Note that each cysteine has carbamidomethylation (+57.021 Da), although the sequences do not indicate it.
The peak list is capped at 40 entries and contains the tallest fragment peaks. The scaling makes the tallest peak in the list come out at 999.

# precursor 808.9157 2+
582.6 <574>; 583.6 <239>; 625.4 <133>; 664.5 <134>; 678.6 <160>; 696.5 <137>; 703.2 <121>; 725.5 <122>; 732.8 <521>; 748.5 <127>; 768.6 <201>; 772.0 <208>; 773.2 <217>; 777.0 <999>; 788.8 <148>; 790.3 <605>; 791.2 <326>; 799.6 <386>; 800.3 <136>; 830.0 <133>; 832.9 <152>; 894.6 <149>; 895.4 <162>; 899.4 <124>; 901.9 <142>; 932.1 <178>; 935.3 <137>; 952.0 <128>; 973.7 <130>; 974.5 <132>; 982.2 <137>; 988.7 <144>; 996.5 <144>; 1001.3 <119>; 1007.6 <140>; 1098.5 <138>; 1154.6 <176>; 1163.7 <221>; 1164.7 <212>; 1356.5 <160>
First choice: M(+15.99)LSDFLTEELFKK (good, 90%)
Modifications: oxidation on M1
Intensity explained: 15%
Cleavages seen: 5 of 12
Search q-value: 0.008
Observed mass: 1615.817 Da
Order not shown by the fragments: M1-L2, S3-D4, T7-E8, E9-K13
Peaks accounted for:
ion	m/z
y5	664.5
p-H2O 2+	799.6
y7	894.6
b8-H2O	935.3
y8	1007.6
y9	1154.6
y11	1356.5

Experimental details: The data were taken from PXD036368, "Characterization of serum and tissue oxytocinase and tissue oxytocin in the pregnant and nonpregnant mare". The sample analysed here came from Equus caballus. Digest: trypsin. Acquisition instrument: Orbitrap Fusion. Fragment m/z values are accurate only to about 0.5.